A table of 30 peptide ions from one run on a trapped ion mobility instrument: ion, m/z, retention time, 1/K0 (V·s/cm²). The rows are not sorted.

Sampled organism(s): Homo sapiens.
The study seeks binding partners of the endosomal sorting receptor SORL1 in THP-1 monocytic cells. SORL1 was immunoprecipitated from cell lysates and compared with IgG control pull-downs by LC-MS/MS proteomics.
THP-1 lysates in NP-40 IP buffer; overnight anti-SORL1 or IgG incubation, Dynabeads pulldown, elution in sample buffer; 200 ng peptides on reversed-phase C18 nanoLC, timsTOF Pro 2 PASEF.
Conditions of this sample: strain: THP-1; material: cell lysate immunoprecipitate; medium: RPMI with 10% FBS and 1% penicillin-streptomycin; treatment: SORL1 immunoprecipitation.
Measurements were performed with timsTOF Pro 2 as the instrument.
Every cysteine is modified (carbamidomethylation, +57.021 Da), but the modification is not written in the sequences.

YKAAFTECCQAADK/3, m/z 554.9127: 10.8 min, 1/K0 0.795
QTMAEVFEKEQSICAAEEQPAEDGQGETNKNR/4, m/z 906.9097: 22.8 min, 1/K0 1.014
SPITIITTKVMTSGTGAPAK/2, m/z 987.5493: 23.2 min, 1/K0 1.247
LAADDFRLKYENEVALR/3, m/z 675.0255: 24.4 min, 1/K0 0.906
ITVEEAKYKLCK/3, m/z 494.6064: 13.6 min, 1/K0 0.813
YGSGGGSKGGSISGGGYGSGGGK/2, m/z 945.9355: 7.2 min, 1/K0 1.076
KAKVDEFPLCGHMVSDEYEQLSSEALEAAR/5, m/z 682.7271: 32.7 min, 1/K0 0.971
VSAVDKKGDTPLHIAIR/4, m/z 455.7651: 16.1 min, 1/K0 0.801
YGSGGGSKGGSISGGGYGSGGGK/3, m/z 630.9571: 7.2 min, 1/K0 0.836
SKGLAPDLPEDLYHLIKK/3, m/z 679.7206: 31.3 min, 1/K0 0.931
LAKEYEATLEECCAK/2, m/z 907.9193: 14.4 min, 1/K0 1.105
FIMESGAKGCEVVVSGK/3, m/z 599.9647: 18.0 min, 1/K0 0.839
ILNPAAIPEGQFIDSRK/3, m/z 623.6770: 26.1 min, 1/K0 0.884
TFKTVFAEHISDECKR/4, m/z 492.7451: 16.1 min, 1/K0 0.791
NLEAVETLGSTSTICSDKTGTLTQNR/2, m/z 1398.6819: 23.7 min, 1/K0 1.449
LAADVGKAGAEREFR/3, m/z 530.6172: 12.2 min, 1/K0 0.847
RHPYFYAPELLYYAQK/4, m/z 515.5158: 29.3 min, 1/K0 0.819
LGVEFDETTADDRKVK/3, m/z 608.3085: 15.4 min, 1/K0 0.843
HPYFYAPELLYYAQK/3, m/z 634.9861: 32.5 min, 1/K0 0.915
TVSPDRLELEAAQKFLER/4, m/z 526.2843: 30.6 min, 1/K0 0.808
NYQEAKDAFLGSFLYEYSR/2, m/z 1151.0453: 33.4 min, 1/K0 1.244
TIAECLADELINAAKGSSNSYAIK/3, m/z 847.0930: 40.2 min, 1/K0 1.084
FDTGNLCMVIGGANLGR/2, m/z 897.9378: 32.2 min, 1/K0 1.091
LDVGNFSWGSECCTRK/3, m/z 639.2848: 23.6 min, 1/K0 0.846
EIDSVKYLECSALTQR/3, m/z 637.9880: 24.7 min, 1/K0 0.886
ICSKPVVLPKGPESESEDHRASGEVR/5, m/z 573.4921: 12.8 min, 1/K0 0.886
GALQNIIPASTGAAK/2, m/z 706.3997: 22.2 min, 1/K0 0.969
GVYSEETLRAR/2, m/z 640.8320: 11.2 min, 1/K0 0.956
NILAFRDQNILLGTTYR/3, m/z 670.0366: 32.0 min, 1/K0 0.931
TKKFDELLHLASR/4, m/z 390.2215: 20.3 min, 1/K0 0.760